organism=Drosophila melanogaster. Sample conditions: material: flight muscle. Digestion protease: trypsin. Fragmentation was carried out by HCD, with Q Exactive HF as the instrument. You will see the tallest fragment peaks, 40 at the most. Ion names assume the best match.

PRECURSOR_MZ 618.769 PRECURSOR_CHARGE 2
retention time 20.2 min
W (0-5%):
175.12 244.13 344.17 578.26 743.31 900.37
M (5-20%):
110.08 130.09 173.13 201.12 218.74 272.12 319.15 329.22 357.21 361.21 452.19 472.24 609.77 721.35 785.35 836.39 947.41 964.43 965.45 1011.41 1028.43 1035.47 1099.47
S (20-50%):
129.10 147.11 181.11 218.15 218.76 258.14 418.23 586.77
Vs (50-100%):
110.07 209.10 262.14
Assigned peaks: y1 +K (147.11), y2 +A (218.15), y7 (785.35), y8 +D (900.37), y9 +Q (1028.43), y10 +A (1099.47), b2 +HA (209.10), b4 +QD (452.19), b7 +FGS (743.31), y1-H2O (129.10), y1-NH3 (130.09), y2-NH3 (201.12), y7-CH4SO (721.35), y9-CH4SO (964.43), y9-NH3 (1011.41), y10-CH4SO (1035.47), b3-H2O (319.15), a2 (181.11), precursor-CH4SO^2 (586.77), precursor-H2O^2 (609.77), immonium H (110.07)
Sequence: HAQDFGSM(ox)EAK
Reliability: 0.99
Alternative assignments: none found
PTMs: oxidation on M8 | Chemical formula: C51H77N15O19S | Intensity explained: 60% | Protein: Small ribosomal subunit protein uS15m (bonsai, Q8WTC1) | Residues: 103-113 | Precursor neutral mass: 1235.523 Da | Residues whose order the peaks leave open: F5-S7, M8-E9